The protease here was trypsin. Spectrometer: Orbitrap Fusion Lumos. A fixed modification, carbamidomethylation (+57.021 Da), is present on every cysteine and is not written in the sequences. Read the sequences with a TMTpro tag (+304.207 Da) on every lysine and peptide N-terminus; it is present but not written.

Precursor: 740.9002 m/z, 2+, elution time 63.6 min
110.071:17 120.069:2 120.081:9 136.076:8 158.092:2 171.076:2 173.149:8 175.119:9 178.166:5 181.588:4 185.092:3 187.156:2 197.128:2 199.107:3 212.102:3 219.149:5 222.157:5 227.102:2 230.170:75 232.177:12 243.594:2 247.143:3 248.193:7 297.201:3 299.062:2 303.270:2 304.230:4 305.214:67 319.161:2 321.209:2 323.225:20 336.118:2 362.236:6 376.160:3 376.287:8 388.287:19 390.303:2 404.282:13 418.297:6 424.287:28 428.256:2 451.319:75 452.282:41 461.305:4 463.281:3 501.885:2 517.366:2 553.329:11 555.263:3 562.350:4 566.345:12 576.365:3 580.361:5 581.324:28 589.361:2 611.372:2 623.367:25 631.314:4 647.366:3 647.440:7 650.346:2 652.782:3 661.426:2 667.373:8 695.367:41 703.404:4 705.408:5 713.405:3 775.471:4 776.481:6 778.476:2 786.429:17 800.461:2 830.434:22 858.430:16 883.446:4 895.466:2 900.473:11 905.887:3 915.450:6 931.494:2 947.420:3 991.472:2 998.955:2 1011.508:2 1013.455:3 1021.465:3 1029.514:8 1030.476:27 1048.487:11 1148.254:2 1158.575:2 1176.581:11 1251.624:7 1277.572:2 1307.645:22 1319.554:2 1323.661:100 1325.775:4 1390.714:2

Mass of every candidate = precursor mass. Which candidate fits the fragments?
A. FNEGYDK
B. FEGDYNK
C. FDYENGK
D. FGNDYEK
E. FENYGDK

Answer: E
Totals of matched b and y ions: 8 for A, 6 for B, 4 for C, 5 for D and 12 for E.

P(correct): 0.99
Fragment matches: [(451.319, "y1"), (305.214, "cleaved tag"), (695.367, "b3"), (452.282, "b1"), (424.287, "a1"), (581.324, "b2"), (1030.476, "b6"), (623.367, "y3"), (830.434, "a4"), (786.429, "y4"), (858.430, "b4"), (566.345, "y2"), (900.473, "y5"), (553.329, "a2"), (120.081, "immonium F"), (1029.514, "y6"), (136.076, "immonium Y"), (667.373, "a3"), (915.450, "b5"), (883.446, "y5-NH3"), (1013.455, "b6-NH3"), (1011.508, "y6-H2O"), (336.118, "int(YGD)")]